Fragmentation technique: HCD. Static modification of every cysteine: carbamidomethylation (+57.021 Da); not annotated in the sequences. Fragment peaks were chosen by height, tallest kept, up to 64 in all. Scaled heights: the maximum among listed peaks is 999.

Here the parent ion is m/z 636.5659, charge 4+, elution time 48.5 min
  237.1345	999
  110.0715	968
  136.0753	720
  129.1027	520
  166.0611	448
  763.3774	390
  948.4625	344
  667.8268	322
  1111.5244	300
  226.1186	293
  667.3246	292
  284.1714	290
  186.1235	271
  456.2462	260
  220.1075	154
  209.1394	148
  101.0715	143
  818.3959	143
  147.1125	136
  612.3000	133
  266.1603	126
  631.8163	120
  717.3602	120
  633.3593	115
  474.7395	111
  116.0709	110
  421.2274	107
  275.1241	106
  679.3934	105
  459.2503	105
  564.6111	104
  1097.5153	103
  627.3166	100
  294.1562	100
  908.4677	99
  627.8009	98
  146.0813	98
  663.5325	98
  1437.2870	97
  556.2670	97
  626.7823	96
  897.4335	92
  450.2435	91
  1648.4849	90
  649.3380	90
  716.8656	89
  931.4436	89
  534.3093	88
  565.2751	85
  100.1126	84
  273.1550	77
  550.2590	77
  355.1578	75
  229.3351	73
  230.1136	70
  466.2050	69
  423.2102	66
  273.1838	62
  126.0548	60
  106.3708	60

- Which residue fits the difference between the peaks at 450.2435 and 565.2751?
  A residue mass of 115.0269, that of aspartate (D), matches the observed gap of 115.0316.

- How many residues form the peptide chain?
  The peptide has 24 residues.

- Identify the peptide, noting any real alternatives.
  VHGGVDASGKPQEAVYGQNDIHHK - 0.99

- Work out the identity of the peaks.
  101.0715: immonium Q | 110.0715: immonium H | 129.1027: y1-H2O | 136.0753: immonium Y | 147.1125: y1 | 186.1235: internal GK | 209.1394: a2 | 226.1186: internal PQ | 237.1345: b2 | 266.1603: a3 | 273.1550: internal SGK | 275.1241: internal HH | 284.1714: y2 | 294.1562: b3 | 355.1578: internal PQE | 421.2274: y3 | 450.2435: b5 | 474.7395: y8 2+ | 534.3093: y4 | 556.2670: y9 2+ | 565.2751: b6 | 631.8163: b13 2+ | 649.3380: y5 | 667.3246: b14 2+ | 667.8268: b14 2+ isotope | 716.8656: b15 2+ | 763.3774: y6 | 818.3959: y14 2+ | 908.4677: b10 | 931.4436: y8-NH3 | 948.4625: y8 | 1111.5244: y9